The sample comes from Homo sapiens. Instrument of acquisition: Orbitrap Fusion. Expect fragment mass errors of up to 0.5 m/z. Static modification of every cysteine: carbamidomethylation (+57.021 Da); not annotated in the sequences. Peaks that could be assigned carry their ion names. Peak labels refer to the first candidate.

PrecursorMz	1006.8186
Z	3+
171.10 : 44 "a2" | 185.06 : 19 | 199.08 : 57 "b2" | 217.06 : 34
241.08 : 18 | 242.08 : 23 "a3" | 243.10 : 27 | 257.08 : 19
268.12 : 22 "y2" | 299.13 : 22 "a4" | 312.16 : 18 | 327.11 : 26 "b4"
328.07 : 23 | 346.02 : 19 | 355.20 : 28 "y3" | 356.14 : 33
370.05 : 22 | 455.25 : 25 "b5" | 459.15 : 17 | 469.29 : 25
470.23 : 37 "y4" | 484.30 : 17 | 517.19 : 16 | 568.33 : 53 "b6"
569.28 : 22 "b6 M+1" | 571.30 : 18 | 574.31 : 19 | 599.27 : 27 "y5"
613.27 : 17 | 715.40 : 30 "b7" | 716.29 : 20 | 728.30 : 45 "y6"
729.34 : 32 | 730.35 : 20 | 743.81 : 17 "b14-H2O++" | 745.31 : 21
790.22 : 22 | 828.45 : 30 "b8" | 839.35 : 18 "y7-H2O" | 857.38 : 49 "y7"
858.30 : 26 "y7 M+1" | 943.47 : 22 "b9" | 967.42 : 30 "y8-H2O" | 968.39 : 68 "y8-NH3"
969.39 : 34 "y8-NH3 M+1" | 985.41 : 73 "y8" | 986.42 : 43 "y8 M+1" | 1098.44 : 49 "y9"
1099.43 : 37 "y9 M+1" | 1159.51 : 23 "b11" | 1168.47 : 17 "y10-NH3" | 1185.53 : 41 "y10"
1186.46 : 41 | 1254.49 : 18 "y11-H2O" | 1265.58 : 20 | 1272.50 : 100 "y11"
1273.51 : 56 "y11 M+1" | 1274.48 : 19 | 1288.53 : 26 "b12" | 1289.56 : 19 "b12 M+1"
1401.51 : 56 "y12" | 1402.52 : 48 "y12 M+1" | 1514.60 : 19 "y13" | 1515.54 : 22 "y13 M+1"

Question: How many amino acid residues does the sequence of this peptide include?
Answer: Length: 27 residues.

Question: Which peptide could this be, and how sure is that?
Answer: VVAGQIFLDSEESELESSIQEEEDSLK[Label:13C(6)15N(2)]
Reliability: near certain

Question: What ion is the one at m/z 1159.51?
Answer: For m/z 1159.51, the assignment is b11: the first 11 residues (VVAGQIFLDSE), charge 1+.